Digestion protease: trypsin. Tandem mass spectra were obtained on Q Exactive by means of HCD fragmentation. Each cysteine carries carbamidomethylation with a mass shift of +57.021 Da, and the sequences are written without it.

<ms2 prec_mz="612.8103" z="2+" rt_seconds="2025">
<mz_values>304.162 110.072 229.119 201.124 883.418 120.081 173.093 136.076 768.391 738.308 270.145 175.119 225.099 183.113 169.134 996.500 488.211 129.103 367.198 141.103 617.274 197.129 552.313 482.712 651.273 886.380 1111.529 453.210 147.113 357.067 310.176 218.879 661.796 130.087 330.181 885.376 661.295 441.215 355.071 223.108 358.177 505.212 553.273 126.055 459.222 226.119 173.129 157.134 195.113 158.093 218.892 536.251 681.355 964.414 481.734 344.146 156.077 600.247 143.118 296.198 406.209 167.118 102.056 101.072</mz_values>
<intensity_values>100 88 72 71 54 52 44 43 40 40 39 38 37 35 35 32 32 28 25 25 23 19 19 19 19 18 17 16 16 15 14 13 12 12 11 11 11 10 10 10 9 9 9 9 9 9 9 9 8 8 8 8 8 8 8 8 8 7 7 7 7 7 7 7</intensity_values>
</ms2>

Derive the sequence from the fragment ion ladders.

The 2+ precursor at m/z 612.8103 corresponds to a neutral mass of 1223.606 Da.

For the y series, read from the C-terminus and start from water plus a proton (19.018):
y1 147.113: +128.095 = K
y2 310.176: +163.063 = Y
y 552.313: +242.137 = possibly E + L/I, or K + N (order not shown)
y 681.355: +129.042 = E
y 768.391: +87.036 = S
y 883.418: +115.027 = D
y 996.500: +113.082 = L/I
y 1111.529: +115.029 = D
Going from the last y ion to the whole peptide (MH+): 113.08 = L/I

These steps get as far as LDLDSE{242.137}YK, leaving the gaps open. Any L could be I.

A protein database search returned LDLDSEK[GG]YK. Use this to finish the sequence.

Gap 242.137 -> K[GG] (242.138)
Whole peptide: calculated 1223.603 Da, measured 1223.606.

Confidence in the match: confident
Fragment ions: {"y(1) +K": 147.113, "y(2) +Y": 310.176, "y(3) +K[GG]": 552.313, "y(4) +E": 681.355, "y(5) +S": 768.391, "y(6) +D": 883.418, "y(7) +L": 996.500, "y(8) +D": 1111.529, "b(2) +LD": 229.119, "y(1)-18": 129.103, "y(1)-17": 130.087, "a(2)": 201.124, "internal-DLD": 344.146, "internal-SEK[GG]": 459.222, "imm E": 102.056, "imm Y": 136.076}